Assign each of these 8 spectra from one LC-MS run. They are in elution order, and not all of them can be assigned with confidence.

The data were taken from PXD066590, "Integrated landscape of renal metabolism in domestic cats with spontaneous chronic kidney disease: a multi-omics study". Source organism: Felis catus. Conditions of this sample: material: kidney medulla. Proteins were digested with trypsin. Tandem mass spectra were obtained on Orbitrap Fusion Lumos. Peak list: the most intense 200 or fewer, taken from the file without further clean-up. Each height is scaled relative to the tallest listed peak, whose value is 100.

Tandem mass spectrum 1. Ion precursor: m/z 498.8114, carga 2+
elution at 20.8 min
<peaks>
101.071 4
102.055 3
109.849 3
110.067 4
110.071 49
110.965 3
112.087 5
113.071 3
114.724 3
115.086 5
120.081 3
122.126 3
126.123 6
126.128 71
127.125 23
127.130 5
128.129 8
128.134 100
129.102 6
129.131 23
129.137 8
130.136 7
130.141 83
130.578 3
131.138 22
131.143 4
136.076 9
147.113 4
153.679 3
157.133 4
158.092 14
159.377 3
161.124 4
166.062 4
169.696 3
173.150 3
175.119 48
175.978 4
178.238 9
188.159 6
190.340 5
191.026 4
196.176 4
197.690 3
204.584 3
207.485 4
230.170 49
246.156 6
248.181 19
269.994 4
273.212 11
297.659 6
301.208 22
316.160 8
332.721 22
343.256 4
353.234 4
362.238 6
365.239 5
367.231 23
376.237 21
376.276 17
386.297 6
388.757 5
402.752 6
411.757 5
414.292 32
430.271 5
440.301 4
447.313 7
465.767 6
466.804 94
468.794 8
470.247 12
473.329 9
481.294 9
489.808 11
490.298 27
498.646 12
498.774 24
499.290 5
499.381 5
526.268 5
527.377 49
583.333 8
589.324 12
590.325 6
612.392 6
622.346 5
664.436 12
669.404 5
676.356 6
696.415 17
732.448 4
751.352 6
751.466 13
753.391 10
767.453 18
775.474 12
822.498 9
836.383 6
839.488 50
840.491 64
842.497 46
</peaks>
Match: (+229.16)-ALLHSAR (confidence 0.55)
Peaks accounted for: 128.134 (reporter ion), 130.141 (reporter ion), 126.128 (reporter ion), 110.071 (H immonium), 230.170 (cleaved tag), 527.377 (b3), 175.119 (y1), 414.292 (b2), 490.298 (prec-NH3++), 129.131 (reporter ion), 127.125 (reporter ion), 367.231 (b5-H2O++), 332.721 (b4++), 131.138 (reporter ion), 301.208 (b1), 376.237 (b5++), 696.415 (y6), 158.092 (y1-NH3), 751.466 (b5), 664.436 (b4), 470.247 (y4), 273.212 (a1), 489.808 (prec-H2O++), 822.498 (b6), 583.333 (y5), 316.160 (y3-NH3), 128.129 (reporter ion), 129.137 (reporter ion), 130.136 (reporter ion), 246.156 (y2), 126.123 (reporter ion), 386.297 (a2), 402.752 (b6-H2O++), 127.130 (reporter ion), 112.087 (R-NH3 immonium), 411.757 (b6++), 131.143 (reporter ion)

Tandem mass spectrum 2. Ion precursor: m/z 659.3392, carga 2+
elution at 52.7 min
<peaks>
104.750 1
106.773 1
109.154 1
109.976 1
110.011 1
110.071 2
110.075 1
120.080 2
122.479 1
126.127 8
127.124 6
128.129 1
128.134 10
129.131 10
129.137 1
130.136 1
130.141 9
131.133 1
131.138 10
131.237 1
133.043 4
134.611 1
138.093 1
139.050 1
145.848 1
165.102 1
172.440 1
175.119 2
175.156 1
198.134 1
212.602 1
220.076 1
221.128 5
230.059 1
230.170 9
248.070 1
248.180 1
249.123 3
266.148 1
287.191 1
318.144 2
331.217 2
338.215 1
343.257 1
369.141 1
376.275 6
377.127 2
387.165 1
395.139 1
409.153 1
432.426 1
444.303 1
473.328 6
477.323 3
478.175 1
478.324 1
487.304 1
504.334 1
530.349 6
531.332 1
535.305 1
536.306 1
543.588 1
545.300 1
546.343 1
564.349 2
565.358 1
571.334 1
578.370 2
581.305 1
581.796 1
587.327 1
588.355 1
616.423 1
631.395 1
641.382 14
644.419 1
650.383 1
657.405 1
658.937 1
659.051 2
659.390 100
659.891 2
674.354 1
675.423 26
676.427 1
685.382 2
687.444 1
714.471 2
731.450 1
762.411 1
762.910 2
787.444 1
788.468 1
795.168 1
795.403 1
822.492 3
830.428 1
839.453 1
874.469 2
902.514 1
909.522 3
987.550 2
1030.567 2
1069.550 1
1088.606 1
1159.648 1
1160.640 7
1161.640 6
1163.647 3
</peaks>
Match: no reliable match
A peptide near this m/z would explain some peaks: (+229.16)-TLSLSGNQLR [z=2] - 175.119 (y1), 444.303 (b2), 531.332 (b3), 587.327 (y5), 644.419 (b4), 674.354 (y6), 731.450 (b5), 787.444 (y7), 788.468 (b6), 874.469 (y8), 902.514 (b7), 1030.567 (b8)

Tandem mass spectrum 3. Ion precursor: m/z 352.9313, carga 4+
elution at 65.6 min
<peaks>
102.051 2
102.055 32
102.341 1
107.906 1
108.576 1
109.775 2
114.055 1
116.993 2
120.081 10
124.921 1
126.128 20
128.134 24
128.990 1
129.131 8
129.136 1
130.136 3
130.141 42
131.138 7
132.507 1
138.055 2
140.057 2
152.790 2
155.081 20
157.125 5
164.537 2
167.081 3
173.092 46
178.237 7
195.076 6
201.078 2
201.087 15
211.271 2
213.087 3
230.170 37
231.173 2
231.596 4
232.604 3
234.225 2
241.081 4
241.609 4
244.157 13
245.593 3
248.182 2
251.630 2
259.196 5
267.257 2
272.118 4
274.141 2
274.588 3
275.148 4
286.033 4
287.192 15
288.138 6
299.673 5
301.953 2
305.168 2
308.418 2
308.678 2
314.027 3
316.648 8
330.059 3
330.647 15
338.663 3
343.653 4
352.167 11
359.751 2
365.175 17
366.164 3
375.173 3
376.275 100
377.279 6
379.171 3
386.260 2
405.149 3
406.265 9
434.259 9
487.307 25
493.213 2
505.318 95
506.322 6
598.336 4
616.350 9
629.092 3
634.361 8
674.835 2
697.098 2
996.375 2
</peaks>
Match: unassigned

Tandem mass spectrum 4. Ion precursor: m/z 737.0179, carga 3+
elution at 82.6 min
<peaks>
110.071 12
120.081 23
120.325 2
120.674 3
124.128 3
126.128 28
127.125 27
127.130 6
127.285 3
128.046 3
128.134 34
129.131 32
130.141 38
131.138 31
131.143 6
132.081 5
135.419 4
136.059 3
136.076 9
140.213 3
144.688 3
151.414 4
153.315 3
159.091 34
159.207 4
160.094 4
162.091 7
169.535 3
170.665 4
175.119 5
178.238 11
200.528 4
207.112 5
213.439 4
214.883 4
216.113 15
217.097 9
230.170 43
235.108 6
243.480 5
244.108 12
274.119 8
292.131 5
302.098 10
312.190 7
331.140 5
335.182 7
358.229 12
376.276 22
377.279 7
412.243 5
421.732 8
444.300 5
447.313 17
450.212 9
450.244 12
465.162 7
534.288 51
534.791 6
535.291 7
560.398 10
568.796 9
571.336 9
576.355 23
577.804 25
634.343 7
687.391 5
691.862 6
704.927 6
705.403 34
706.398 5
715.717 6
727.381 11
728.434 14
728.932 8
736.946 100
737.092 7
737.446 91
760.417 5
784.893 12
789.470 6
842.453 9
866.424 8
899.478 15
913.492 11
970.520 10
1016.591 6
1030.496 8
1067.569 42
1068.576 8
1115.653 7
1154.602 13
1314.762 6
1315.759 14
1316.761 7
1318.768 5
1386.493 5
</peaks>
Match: not identified

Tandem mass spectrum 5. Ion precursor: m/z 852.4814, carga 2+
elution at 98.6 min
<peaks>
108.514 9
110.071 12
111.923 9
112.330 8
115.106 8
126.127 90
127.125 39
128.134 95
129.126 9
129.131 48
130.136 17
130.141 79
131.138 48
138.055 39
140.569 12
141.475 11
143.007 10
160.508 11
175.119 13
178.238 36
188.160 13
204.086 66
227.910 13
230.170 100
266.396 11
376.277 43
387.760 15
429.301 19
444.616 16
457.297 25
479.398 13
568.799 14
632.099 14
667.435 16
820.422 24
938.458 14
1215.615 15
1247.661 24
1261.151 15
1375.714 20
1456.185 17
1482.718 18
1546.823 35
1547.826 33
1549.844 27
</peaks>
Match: (+229.16)-VGAPLVC(+57.02)C(+57.02)EIK(+229.16) (confidence 0.75)
Peaks accounted for: 230.170 (cleaved tag), 128.134 (reporter ion), 126.127 (reporter ion), 130.141 (reporter ion), 129.131 (reporter ion), 131.138 (reporter ion), 376.277 (y1), 127.125 (reporter ion), 457.297 (b3), 1247.661 (y8), 1375.714 (y10), 429.301 (a3), 130.136 (reporter ion), 667.435 (b5), 1215.615 (b9), 938.458 (y5), 129.126 (reporter ion)

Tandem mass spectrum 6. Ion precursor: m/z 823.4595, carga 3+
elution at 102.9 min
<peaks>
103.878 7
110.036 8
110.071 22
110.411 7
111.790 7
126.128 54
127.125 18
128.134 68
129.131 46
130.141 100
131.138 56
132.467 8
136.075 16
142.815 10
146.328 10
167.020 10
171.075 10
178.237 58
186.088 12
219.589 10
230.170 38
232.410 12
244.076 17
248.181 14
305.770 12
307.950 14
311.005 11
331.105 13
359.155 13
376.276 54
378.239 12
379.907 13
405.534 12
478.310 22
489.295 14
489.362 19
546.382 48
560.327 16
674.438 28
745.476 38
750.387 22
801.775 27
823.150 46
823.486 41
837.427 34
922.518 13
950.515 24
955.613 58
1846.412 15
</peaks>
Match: unknown

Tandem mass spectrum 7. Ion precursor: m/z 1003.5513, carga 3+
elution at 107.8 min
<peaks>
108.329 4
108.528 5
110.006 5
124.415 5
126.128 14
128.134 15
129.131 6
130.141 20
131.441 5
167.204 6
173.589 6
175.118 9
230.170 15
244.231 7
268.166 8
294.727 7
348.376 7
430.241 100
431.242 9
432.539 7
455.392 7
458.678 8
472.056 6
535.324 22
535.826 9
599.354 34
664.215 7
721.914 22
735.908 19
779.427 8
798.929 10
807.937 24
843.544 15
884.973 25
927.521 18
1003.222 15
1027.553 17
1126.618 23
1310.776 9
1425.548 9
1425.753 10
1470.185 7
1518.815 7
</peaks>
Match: unknown

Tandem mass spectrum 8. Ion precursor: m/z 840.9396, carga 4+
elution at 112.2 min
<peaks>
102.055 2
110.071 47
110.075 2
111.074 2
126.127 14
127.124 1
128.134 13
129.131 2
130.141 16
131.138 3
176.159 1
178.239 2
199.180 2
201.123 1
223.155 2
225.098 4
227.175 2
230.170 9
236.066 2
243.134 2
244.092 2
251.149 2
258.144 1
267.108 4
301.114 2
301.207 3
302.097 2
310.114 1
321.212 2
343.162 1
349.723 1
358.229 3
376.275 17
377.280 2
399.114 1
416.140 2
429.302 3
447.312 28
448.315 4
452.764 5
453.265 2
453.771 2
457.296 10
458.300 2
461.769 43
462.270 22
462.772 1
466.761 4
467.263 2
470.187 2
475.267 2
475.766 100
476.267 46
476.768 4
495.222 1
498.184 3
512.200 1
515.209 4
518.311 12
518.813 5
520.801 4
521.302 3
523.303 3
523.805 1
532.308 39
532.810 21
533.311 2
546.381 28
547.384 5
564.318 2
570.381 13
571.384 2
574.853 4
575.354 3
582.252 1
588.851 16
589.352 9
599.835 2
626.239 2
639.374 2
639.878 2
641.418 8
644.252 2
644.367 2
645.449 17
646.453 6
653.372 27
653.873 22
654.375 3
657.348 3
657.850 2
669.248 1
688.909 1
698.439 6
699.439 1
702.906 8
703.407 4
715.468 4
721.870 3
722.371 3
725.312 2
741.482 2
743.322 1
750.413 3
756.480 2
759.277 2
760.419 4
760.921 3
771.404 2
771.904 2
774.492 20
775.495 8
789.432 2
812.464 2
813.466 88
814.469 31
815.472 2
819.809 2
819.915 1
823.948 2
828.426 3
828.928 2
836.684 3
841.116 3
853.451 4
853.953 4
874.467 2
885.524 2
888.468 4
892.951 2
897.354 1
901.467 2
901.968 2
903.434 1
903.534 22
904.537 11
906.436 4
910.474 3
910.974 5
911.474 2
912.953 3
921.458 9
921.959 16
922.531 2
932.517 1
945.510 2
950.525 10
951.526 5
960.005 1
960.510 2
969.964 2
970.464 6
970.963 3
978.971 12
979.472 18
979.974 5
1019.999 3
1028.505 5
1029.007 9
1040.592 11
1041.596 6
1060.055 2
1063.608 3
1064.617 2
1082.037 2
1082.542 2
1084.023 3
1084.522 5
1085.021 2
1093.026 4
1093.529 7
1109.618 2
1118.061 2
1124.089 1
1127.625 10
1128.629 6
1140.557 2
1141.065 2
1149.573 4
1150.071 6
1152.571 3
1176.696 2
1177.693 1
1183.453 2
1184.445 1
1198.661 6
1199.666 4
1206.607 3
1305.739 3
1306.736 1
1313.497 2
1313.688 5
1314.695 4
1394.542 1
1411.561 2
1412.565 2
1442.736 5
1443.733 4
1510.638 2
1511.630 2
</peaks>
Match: none found